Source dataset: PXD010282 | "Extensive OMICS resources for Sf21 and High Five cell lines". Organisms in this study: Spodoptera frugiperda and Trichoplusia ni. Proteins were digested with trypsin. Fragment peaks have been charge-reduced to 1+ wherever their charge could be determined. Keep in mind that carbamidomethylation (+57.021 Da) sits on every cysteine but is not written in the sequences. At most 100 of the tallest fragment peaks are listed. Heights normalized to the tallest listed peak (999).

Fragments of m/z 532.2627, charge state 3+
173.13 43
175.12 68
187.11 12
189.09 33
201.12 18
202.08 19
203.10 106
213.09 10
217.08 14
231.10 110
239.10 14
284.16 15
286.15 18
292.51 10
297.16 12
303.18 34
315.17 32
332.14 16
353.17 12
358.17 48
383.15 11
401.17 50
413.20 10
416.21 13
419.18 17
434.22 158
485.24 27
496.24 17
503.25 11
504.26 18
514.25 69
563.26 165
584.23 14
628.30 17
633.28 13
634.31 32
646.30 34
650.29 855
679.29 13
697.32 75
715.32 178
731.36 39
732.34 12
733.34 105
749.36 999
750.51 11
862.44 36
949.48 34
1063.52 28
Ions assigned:
173.13  internal SI-CO
175.12  y1
187.11  internal VS
189.09  internal TS
201.12  internal SI
202.08  internal NS
203.10  a2
213.09  b2-H2O
217.08  internal SE
231.10  b2
286.15  y2-NH3
297.16  internal SIN-H2O
303.18  y2
315.17  internal SIN
332.14  b3
401.17  b4-H2O
416.21  internal TSIN
419.18  b4
434.22  y3
514.25  b5-H2O
563.26  y4
628.30  b6-H2O
633.28  y5-NH3
646.30  b6
650.29  y5
715.32  b7-H2O
731.36  y6-H2O
732.34  y6-NH3
733.34  b7
749.36  y6
862.44  y7
949.48  y8
1063.52  y9
Ranked matches:
1. TETSINSIVSEMQR 99%
Error: -0.4 ppm
Bond coverage: 12 of 13
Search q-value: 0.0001
Order not fixed by the main ion series: T1-E2